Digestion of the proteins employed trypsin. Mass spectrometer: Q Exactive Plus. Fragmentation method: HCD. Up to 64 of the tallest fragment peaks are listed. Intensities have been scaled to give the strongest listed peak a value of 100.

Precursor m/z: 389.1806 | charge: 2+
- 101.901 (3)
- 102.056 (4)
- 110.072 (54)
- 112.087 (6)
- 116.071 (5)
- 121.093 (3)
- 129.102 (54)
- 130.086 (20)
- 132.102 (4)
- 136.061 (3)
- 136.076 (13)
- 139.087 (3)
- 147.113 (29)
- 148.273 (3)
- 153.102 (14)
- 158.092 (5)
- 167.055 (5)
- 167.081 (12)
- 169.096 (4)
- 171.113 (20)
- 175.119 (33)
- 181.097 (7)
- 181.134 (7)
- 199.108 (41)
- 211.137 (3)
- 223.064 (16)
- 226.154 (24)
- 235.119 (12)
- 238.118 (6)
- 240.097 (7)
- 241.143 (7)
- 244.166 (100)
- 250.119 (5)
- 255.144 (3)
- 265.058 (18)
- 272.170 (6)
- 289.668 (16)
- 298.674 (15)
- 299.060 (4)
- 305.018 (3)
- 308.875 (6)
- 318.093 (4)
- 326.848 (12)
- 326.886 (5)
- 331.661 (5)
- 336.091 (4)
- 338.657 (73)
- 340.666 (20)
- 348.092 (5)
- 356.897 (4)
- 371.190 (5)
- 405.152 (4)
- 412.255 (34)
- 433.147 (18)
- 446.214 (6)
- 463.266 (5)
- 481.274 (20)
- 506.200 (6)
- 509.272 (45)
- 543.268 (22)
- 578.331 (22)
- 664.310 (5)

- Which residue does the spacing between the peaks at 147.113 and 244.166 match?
  Subtraction gives 97.053, which matches the residue mass of proline (P) (97.053).

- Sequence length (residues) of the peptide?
  Residue count: 7.

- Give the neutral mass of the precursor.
  776.347 Da, found by subtracting 1.00728 from the m/z and multiplying the difference by 2.

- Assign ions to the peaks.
  244.17 [y2], 338.66 [y6++], 129.10 [y1-H2O], 199.11 [b2], 412.26 [y4], 147.11 [y1], 226.15 [y2-H2O], 578.33 [y6-H3PO4], 130.09 [y1-NH3], 481.27 [y5-H3PO4], 171.11 [a2], 433.15 [internal-PS[Phospho]PA], 265.06 [internal-PS[Phospho]], 289.67 [y6-H3PO4++], 241.14 [y5-H3PO4++], 181.10 [b2-H2O], 348.09 [b3-H2O], 169.10 [internal-PA]

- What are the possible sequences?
  TPS[Phospho]PAPK
Confidence: 0.99

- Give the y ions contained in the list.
  y1, y2, y4 and y6.

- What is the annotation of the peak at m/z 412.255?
  What appears at m/z 412.255 is y4, namely the last 4 residues (PAPK), charge 1+.

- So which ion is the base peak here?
  That's y2 at m/z 244.166, in other words the last 2 residues (PK), charge 1+.

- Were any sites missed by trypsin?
  No.